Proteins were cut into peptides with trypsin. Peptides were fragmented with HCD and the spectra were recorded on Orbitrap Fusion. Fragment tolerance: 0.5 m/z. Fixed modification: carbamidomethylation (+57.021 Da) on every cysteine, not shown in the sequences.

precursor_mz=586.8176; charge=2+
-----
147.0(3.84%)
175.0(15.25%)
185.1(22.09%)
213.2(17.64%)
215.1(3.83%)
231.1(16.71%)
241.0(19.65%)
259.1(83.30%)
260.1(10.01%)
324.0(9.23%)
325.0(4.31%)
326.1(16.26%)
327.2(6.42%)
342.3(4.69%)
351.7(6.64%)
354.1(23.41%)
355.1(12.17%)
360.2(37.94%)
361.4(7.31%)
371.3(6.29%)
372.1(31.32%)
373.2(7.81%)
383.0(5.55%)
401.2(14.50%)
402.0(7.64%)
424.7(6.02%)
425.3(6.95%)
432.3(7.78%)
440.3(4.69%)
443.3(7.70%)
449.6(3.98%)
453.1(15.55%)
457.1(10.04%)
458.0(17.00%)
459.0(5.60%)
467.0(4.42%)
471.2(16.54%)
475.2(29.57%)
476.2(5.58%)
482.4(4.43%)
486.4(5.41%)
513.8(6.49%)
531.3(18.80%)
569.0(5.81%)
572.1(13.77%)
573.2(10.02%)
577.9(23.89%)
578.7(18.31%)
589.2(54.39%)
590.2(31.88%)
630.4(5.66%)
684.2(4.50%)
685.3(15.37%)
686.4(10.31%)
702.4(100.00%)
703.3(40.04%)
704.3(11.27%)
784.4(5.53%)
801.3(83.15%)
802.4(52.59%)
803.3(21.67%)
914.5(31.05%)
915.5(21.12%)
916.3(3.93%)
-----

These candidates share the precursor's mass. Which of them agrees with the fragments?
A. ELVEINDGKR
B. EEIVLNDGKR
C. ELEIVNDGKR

Answer: B
Matched fragment ions of the b and y series: 8 for A, 13 for B and 7 for C.

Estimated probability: 99%
Interpreted peaks:
y1: 175.0
a2: 231.1
b2-H2O: 241.0
b2: 259.1
y3-H2O: 342.3
y6^2: 351.7
b3-H2O: 354.1
y3: 360.2
y3 isotope: 361.4
b3: 372.1
b3 isotope: 373.2
y7^2: 401.2
a4: 443.3
y8^2: 458.0
b4: 471.2
y4: 475.2
y4 isotope: 476.2
precursor-H2O^2: 577.9
y5: 589.2
y6-NH3: 685.3
y6: 702.4
y6 isotope: 703.3
y7-NH3: 784.4
y7: 801.3
y7 isotope: 802.4
y8: 914.5
y8 isotope: 915.5